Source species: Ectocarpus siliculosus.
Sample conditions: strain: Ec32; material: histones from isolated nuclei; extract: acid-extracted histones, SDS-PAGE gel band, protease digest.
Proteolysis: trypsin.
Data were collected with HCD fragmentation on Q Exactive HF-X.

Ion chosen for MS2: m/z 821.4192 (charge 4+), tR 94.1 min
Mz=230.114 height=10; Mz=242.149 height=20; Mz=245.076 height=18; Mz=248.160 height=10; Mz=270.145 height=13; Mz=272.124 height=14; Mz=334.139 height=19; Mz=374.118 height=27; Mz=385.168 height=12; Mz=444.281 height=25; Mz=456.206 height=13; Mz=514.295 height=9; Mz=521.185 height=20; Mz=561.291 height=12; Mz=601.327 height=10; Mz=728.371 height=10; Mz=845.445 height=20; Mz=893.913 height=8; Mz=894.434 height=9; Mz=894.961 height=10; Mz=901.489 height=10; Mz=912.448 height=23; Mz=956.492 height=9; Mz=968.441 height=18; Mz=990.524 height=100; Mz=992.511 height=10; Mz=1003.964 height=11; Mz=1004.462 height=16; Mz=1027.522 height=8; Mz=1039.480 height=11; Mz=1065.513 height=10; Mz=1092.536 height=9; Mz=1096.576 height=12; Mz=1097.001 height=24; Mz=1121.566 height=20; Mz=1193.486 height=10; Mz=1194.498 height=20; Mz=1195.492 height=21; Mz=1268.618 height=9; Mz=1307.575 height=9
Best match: VEPLC[+71.0371]PPEGVPLGELVTFDGHLPSPVDAGNR [0.30]
Neutral mass: 3281.648 Da
Peak labels:
mz,ion
728.37,y_7
912.45,y_9
561.29,y_16+++
1092.54,b_10
894.43,y_9-H2O